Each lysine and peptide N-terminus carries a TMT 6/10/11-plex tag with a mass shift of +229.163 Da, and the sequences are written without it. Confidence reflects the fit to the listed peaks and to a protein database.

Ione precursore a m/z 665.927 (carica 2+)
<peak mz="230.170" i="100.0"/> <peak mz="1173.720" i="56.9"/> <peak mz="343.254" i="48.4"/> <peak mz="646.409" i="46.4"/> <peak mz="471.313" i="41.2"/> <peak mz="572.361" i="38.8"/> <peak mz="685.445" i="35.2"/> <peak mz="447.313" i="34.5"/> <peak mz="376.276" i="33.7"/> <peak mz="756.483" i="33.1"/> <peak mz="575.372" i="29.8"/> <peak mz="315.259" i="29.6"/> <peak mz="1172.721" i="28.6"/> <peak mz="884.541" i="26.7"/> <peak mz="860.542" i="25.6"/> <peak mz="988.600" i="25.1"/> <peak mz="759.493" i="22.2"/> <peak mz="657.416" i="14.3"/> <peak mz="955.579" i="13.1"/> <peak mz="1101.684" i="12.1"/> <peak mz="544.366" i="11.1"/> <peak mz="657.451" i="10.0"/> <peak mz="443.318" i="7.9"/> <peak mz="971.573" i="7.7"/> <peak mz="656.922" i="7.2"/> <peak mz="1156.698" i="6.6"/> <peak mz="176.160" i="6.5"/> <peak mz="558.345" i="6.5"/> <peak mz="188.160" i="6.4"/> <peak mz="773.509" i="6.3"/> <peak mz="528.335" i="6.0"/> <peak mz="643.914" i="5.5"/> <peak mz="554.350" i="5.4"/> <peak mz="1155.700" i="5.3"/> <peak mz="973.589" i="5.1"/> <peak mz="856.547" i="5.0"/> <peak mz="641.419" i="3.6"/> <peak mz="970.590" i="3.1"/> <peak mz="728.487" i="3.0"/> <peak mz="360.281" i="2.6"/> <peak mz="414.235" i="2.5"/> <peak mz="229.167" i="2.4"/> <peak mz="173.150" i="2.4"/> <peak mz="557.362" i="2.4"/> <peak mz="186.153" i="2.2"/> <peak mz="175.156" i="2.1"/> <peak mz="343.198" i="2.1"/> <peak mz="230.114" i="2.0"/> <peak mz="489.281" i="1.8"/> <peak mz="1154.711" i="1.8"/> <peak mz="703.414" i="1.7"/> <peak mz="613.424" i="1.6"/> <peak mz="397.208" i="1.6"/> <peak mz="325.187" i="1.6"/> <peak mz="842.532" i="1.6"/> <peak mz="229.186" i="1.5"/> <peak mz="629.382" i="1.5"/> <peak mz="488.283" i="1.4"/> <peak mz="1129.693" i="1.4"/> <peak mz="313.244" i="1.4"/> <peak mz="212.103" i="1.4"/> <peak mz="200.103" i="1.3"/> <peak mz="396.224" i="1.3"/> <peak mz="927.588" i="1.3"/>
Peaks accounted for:
y1 +K	376.276
y2 +A	447.313
y3 +Q	575.372
y4 +A	646.409
y5 +L	759.493
y6 +T	860.542
y7 +Q	988.600
b1 +L	343.254
b2 +Q	471.313
b3 +T	572.361
b4 +L	685.445
b5 +A	756.483
b6 +Q	884.541
b7 +A	955.579
y3-H2O	557.362
y3-NH3	558.345
y4-NH3	629.382
y6-H2O	842.532
y7-H2O	970.590
y7-NH3	971.573
b3-H2O	554.350
a1	315.259
a2	443.318
a3	544.366
a4	657.451
a5	728.487
a6	856.547
a7	927.588
precursor-H2O 2+	656.922
precursor-NH3 2+	657.416
internal AQ	200.103
internal QT-H2O	212.103
internal QT	230.114
internal QTL-H2O	325.187
internal QTL	343.198
internal QTLA	414.235
whole tag	230.170
Potential peptides: {"LQTLAQAK": "99%"}
Chemical formula: C54[13C]8H109N13[15N]2O16 | Share of listed intensity explained: 79% | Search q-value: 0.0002 | From protein: Flotillin-2 (Flo2, O61492) | Position in protein: 310-317 | Organism: Drosophila melanogaster | Neutral mass: 1329.839 Da | Residues whose order the peaks leave open: none

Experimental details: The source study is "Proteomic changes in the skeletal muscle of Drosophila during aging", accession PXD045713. The sample was taken from Drosophila melanogaster. Experimental condition: run type: fraction series; strain: w1118; material: thorax (skeletal muscle), male; mixed conditions: age 1 week and 8 weeks; fraction: 9. Peptides were generated by digestion with trypsin. The instrument was Orbitrap Fusion, and the fragmentation method was HCD.